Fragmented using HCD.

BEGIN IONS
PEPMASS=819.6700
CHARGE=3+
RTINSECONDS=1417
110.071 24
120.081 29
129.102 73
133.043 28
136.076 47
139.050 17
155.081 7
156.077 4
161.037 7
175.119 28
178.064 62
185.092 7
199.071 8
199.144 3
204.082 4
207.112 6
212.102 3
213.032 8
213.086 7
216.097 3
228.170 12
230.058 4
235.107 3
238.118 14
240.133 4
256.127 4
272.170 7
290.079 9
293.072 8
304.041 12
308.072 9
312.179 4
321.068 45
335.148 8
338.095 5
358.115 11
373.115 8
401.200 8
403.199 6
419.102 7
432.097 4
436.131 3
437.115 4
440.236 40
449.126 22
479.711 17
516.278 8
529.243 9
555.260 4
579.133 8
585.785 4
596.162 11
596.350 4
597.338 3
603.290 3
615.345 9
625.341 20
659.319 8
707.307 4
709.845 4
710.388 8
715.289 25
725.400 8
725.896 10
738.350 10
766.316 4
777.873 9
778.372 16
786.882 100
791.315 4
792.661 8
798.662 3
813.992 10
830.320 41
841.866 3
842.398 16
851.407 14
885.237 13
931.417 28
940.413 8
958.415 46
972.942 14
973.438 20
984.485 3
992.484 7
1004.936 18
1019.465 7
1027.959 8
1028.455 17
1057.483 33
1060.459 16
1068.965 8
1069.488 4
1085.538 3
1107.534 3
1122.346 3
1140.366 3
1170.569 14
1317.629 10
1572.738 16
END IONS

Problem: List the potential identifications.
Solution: C[Carbamidomethyl]C[Carbamidomethyl]QM[Oxidation]C[Carbamidomethyl]EPGTFLVKDC[Carbamidomethyl]DQHR - 0.99

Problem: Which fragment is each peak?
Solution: 175.119 (y1) | 312.179 (y2) | 440.236 (y3) | 555.260 (y4) | 715.289 (y5) | 830.320 (y6) | 958.415 (y7) | 479.711 (y7++) | 1057.483 (y8) | 529.243 (y8++) | 1170.569 (y9) | 585.785 (y9++) | 1317.629 (y10) | 659.319 (y10++) | 709.845 (y11++) | 738.350 (y12++) | 1572.738 (y13) | 786.882 (y13++) | 851.407 (y14++) | 931.417 (y15++) | 1004.936 (y16++) | 1068.965 (y17++) | 321.068 (b2) | 449.126 (b3) | 596.162 (b4) | 885.237 (b6) | 1140.366 (b9) | 940.413 (y7-H2O) | 777.873 (y13-H2O++) | 778.372 (y13-NH3++) | 842.398 (y14-H2O++) | 972.942 (y16-CH4SO++) | 1060.459 (y17-NH3++) | 432.097 (b3-NH3) | 579.133 (b4-NH3) | 1122.346 (b9-H2O) | 133.043 (a1) | 293.072 (a2) | 813.992 (parent-NH3+++) | 155.081 (internal-PG) | 228.170 (internal-VK) | 238.118 (internal-PGT-H2O) | 256.127 (internal-PGT) | 290.079 (internal-C[Carbamidomethyl]E) | 308.072 (internal-M[Oxidation]C[Carbamidomethyl]) | 403.199 (internal-PGTF) | 419.102 (internal-M[Oxidation]C[Carbamidomethyl]E-H2O) | 436.131 (internal-C[Carbamidomethyl]QM[Oxidation]) | 437.115 (internal-M[Oxidation]C[Carbamidomethyl]E) | 516.278 (internal-PGTFL) | 615.345 (internal-PGTFLV) | 110.071 (Imm-H) | 120.081 (Imm-F) | 973.438 (y16-CH4SO++ iso1)

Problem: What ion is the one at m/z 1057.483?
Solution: The signal at m/z 1057.483 is annotated y8: the last 8 residues (VKDCDQHR), charge 1+.

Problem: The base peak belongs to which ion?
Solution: m/z 786.882 is identified as y13++, representing the last 13 residues (PGTFLVKDCDQHR), charge 2+.

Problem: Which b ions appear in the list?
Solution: b2, b3, b4, b6 and b9.

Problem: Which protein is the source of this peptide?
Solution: CD27 antigen (CD27, P26842), residues 39 to 57.